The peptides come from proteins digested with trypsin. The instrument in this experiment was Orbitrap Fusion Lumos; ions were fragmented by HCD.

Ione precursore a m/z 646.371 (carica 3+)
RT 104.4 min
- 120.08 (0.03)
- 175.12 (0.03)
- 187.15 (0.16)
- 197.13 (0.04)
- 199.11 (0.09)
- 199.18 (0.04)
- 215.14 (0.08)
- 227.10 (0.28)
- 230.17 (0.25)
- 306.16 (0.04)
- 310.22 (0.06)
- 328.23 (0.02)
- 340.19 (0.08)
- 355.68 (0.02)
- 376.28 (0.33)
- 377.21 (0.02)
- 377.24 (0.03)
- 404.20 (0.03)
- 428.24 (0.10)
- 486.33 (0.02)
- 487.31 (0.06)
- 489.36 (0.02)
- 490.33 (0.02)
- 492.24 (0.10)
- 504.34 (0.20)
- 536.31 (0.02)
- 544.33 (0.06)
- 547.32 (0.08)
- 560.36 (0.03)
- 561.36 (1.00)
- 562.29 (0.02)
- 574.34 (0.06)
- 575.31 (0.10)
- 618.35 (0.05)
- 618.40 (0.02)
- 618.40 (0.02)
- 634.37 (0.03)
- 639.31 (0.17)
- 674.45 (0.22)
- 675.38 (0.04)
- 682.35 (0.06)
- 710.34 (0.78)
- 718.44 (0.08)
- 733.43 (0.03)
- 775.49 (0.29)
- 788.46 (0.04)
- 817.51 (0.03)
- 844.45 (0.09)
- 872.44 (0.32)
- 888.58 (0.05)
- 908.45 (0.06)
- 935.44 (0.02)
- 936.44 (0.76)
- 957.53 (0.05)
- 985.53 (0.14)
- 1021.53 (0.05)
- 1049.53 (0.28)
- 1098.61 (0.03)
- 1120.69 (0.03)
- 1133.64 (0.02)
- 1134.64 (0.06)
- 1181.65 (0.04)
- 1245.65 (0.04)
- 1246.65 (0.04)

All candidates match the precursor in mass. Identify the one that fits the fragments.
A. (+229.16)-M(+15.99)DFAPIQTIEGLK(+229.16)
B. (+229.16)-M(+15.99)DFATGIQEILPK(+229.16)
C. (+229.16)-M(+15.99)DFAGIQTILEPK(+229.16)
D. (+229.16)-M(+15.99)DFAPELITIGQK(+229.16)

Answer D: (+229.16)-M(+15.99)DFAPELITIGQK(+229.16). b and y ion matches: 6 for A, 5 for B, 5 for C and 12 for D.

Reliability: 99%
What each peak is: imm F = 120.08; internal IT-28 = 187.15; internal IT-18 = 197.13; internal PE-28 = 199.11; internal IT = 215.14; internal PE = 227.10; tag ion = 230.17; internal LIT-18 = 310.22; internal LIT = 328.23; internal PEL = 340.19; y(1) = 376.28; b(1) = 377.21; b(2)-64 = 428.24; y(2)-18 = 486.33; y(2)-17 = 487.31; b(2) = 492.24; y(2) = 504.34; y(3)-17 = 544.33; y(3) = 561.36; b(3)-64 = 575.31; b(3) = 639.31; y(4) = 674.45; a(4) = 682.35; b(4) = 710.34; y(5) = 775.49; b(6)-64 = 872.44; y(6) = 888.58; a(6) = 908.45; b(6) = 936.44; b(7)-64 = 985.53; a(7) = 1021.53; b(7) = 1049.53; b(8)-64 = 1098.61; b(9)-18 = 1245.65; b(9)-18 isotope = 1246.65